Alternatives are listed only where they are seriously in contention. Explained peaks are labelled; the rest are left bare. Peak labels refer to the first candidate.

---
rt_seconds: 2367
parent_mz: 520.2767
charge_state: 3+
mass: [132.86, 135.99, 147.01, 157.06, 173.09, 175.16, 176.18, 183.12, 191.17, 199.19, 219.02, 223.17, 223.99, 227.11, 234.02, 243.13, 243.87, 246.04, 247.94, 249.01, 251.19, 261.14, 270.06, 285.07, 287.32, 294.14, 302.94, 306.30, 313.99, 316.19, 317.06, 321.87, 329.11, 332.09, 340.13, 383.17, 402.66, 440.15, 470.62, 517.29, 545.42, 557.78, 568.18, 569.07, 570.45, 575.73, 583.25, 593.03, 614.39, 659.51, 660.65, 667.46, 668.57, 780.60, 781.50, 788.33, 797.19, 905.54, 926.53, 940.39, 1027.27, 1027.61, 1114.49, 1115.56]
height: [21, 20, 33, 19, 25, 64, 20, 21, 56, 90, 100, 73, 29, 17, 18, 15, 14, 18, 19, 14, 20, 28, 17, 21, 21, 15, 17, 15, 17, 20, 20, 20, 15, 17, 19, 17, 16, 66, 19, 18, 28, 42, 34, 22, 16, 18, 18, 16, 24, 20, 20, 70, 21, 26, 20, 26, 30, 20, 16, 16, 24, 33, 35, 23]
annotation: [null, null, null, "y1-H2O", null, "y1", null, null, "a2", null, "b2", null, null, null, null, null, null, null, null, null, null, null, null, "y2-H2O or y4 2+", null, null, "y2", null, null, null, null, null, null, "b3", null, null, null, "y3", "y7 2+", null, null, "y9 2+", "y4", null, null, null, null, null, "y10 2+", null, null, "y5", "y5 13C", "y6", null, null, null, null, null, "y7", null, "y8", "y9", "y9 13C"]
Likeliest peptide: AFLLSSC(cam)LVQHQR (near certain, 99%)
PTMs: carbamidomethylation on C7
Calculated mass: 1557.8086 Da
Error: -0.2 ppm
Organism: Homo sapiens
Order not shown by the fragments: A1-F2

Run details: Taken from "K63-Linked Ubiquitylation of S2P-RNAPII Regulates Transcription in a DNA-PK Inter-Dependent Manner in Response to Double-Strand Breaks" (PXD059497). The sample was taken from Homo sapiens. Sample conditions: strain: U2OS; material: cell lysate immunoprecipitate; treatment: neocarzinostatin; time: 2 h; antibody: S2P-RNAPII; extract: immunoprecipitation, on-bead digestion. Proteins were proteolysed with trypsin. Instrument: Orbitrap Fusion Lumos; fragmentation: HCD. MS2 resolution: low (0.5 m/z tolerance).